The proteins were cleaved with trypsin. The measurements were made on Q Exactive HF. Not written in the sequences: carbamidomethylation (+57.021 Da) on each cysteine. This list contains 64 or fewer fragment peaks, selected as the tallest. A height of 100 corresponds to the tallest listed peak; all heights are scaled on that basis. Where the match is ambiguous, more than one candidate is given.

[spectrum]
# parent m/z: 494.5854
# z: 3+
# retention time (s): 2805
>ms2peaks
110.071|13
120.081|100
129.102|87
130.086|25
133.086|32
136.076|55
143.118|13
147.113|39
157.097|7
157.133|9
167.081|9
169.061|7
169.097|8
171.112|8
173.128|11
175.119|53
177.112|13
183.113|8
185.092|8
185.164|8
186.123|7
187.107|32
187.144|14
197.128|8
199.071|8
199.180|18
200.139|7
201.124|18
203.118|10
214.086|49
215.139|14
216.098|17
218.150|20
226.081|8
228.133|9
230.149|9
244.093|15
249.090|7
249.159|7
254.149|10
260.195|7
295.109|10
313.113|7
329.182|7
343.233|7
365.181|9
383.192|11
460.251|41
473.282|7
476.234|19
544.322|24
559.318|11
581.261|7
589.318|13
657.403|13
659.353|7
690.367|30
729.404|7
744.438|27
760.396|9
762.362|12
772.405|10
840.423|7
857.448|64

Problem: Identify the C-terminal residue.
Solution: Arginine (R)

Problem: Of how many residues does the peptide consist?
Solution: Number of residues: 13.

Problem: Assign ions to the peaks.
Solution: 175.12 [y1 +R] | 460.25 [y4 +GLD] | 559.32 [y5 +V] | 760.40 [y7 +SN] | 857.45 [y8 +P] | 295.11 [b2 +FM[Oxidation]] | 840.42 [y8-NH3] | 120.08 [immonium F]

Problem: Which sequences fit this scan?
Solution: FM[Oxidation]TTKPSNVGLDR (confidence 99%)
Probable second peptide in the scan: NESIANIAR [z=2] - 244.09 [b2] | 473.28 [y4] | 544.32 [y5] | 657.40 [y6] | 744.44 [y7]